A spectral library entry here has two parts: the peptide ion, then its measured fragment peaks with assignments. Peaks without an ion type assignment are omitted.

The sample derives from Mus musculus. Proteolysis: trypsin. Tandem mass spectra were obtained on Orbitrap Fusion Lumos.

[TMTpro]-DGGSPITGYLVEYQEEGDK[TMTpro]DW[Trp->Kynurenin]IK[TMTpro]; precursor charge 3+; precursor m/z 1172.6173
* [136.075]=0.29 "Imm-Y"
* [305.214]=0.27 "tag ion"
* [322.139]=0.12 "int. TGY"
* [334.174]=0.07 "int. GYL"
* [420.242]=0.40 "b1"
* [451.320]=0.66 "y1"
* [477.265]=0.07 "b2"
* [534.283]=0.20 "b3"
* [564.404]=0.19 "y2"
* [593.323]=0.16 "a4"
* [603.307]=0.21 "b4-H2O"
* [621.316]=1.00 "b4"
* [700.359]=0.09 "b5-H2O"
* [718.367]=0.09 "b5"
* [720.384]=0.07 "int. GDK[TMTpro]D"
* [754.479]=0.44 "y3"
* [803.459]=0.19 "a6"
* [831.452]=0.52 "b6"
* [869.504]=0.15 "y4"
* [914.491]=0.09 "b7-H2O"
* [932.500]=0.22 "b7"
* [971.511]=0.36 "b8-H2O"
* [989.521]=0.49 "b8"
* [1124.593]=0.18 "a9"
* [1152.585]=0.42 "b9"
* [1265.670]=0.25 "b10"
* [1301.809]=0.29 "y5"
* [1364.733]=0.15 "b11"
* [1473.865]=0.14 "y7"
* [1493.774]=0.13 "b12"
Match confidence: high

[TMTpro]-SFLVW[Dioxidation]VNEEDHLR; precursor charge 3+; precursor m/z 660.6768
* [110.071]=0.06 "Imm-H"
* [120.080]=0.03 "Imm-F"
* [175.119]=0.13 "y1"
* [244.093]=0.02 "int. NE"
* [251.150]=0.02 "int. HL"
* [253.093]=0.01 "int. DH"
* [288.203]=0.07 "y2"
* [290.150]=0.05 "int. VW[Dioxidation]-CO"
* [305.214]=0.03 "tag ion"
* [318.145]=0.06 "int. VW[Dioxidation]"
* [364.251]=0.01 "a1"
* [392.246]=0.16 "b1"
* [408.235]=0.03 "y3-NH3"
* [425.262]=0.43 "y3"
* [511.320]=0.09 "a2"
* [521.304]=0.07 "b2-H2O"
* [523.262]=0.02 "y4-NH3"
* [539.314]=0.59 "b2"
* [540.288]=0.08 "y4"
* [624.404]=0.14 "a3"
* [651.321]=0.04 "y5-H2O"
* [652.399]=1.00 "b3"
* [669.331]=0.16 "y5"
* [723.472]=0.04 "a4"
* [751.466]=0.38 "b4"
* [780.364]=0.10 "y6-H2O"
* [798.374]=0.18 "y6"
* [894.405]=0.03 "y7-H2O"
* [895.391]=0.14 "y7-NH3"
* [912.417]=0.46 "y7"
* [941.541]=0.05 "a5"
* [969.536]=0.24 "b5"
* [993.473]=0.02 "y8-H2O"
* [994.460]=0.05 "y8-NH3"
* [1011.483]=0.20 "y8"
* [1068.602]=0.02 "b6"
* [1212.528]=0.15 "y9-NH3"
* [1229.553]=0.11 "y9"
* [1311.596]=0.02 "y10-NH3"
* [1328.621]=0.06 "y10"
Match confidence: high